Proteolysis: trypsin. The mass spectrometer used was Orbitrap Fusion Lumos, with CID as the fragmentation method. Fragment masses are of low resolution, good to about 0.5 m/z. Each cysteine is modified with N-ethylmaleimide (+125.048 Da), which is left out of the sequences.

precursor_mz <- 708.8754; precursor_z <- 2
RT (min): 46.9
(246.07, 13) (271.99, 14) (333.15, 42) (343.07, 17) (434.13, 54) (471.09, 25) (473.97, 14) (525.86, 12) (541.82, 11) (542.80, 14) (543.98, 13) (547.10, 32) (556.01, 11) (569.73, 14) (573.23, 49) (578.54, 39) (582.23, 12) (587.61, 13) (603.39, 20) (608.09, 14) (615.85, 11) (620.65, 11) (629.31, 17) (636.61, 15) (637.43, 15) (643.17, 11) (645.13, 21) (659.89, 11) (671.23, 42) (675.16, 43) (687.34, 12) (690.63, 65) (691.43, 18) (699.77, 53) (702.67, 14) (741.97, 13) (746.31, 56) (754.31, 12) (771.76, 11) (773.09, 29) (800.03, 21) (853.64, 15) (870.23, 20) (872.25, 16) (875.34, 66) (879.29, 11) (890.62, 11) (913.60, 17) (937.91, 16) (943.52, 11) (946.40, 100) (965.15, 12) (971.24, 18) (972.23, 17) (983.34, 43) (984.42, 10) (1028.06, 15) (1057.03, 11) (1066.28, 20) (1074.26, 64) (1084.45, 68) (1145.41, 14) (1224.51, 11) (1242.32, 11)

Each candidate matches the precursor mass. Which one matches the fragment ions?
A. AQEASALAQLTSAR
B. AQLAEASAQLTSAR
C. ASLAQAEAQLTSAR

Choose C, ASLAQAEAQLTSAR. How many b and y ions match? 12 for A, 12 for B and 22 for C.

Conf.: confident, 99%
Labelled peaks:
246.07  y2
333.15  y3
434.13  y4
547.10  y5
675.16  y6
746.31  y7
875.34  y8
946.40  y9
1074.26  y10
1145.41  y11
573.23  y11++
271.99  b3
343.07  b4
471.09  b5
671.23  b7
870.23  b9
983.34  b10
1084.45  b11
1224.51  b13-H2O
699.77  parent-H2O++
984.42  b10 13C